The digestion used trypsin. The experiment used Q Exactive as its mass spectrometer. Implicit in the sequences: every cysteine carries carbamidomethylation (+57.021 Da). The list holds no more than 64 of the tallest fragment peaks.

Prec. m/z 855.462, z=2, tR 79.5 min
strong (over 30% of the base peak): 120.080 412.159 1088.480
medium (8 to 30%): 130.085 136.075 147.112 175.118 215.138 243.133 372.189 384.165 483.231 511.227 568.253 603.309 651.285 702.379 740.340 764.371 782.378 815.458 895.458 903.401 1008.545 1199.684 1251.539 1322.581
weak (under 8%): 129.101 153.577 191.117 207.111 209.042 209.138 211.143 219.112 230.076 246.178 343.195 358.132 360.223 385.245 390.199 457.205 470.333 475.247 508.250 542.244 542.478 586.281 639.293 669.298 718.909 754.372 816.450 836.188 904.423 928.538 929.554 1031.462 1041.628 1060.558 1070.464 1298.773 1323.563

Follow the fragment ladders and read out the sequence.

With a charge of 2+, the precursor at m/z 855.462 amounts to 1708.909 Da as a neutral molecule.

y ladder, read from the C-terminal end, beginning with water plus a proton (19.018):
y1 147.112: +128.094 = K
y2 246.178: +99.066 = V
y3 360.223: +114.045 = N
y4 475.247: +115.024 = D
y(n) 603.309: +128.062 = a gap that fits Q, or A + G (order open)
y(n) 702.379: +99.070 = V
y(n) 815.458: +113.079 = L/I
y(n) 928.538: +113.080 = L/I
y(n) 1041.628: +113.090 = L/I
y(n) 1199.684: +158.056 = a gap that fits A + S, or G + T (order open)
Spacing between the final y ion and MH+: 510.23 = a gap (residues unknown)

b series, read from the N-terminus, beginning at a proton (1.007):
b(n) 412.159: +411.152 = a gap (residues unknown)
b(n) 511.227: +99.068 = V
b(n) 568.253: +57.026 = G
b(n) 669.298: +101.045 = T
b(n) 782.378: +113.080 = L/I
b(n) 895.458: +113.080 = L/I
b(n) 1008.545: +113.087 = L/I

Sequence with mass gaps: {411.152}VGTLLLV{128.062}DNVK. Any L could be I.

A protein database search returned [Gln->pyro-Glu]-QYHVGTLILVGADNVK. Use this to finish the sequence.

[Gln->pyro-Glu]-QYH accounts for the 411.152 gap (calc. 411.154).
GA accounts for the 128.062 gap (calc. 128.059).
Peptide mass: 1708.915 Da (calculated).

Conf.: 0.99
Matched peaks: 129.101 y1-H2O | 130.085 y1-NH3 | 136.075 Y immonium | 147.112 y1 | 215.138 int. TL | 230.076 int. DN | 246.178 y2 | 343.195 y3-NH3 | 358.132 int. GADN | 360.223 y3 | 384.165 a3 | 385.245 int. GTLI | 412.159 b3 | 475.247 y4 | 483.231 a4 | 511.227 b4 | 568.253 b5 | 586.281 y6-NH3 | 603.309 y6 | 651.285 b6-H2O | 669.298 b6 | 702.379 y7 | 764.371 b7-H2O | 782.378 b7 | 815.458 y8 | 895.458 b8 | 928.538 y9 | 1008.545 b9 | 1041.628 y10 | 1199.684 y12 | 1298.773 y13